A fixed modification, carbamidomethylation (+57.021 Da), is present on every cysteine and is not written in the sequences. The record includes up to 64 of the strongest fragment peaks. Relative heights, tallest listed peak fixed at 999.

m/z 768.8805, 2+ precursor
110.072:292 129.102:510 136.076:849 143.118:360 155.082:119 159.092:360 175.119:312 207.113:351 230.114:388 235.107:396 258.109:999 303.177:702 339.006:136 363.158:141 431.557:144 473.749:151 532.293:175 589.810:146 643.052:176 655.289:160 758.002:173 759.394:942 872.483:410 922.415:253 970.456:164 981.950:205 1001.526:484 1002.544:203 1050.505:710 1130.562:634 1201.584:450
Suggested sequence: YATAEEIEVIDQR
Confidence in the match: firm
Precursor error: -0.2 ppm | Explained intensity: 44% | Bond coverage: 7 of 12 | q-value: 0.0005 | Protein: Pyruvate dehydrogenase E1 component subunit alpha (pdhA, A0A1M5GET3) | Position in protein: 280-292 | Taxon: Flavobacterium johnsoniae | Observed mass: 1535.746 Da | Stretches of unproven order: Y1-A2, T3-A4, E8-D11
Fragment ions: Y immonium 136.076, y1 175.119, a2 207.113, b2 235.107, y2 303.177, y6 759.394, y7 872.483, y8 1001.526, y9 1130.562

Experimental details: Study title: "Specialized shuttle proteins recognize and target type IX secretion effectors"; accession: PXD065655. The sample under study is from Flavobacterium johnsoniae. Digest: trypsin. Instrument for these spectra: Q Exactive Plus. Note that fragments of known charge are reported as if singly charged.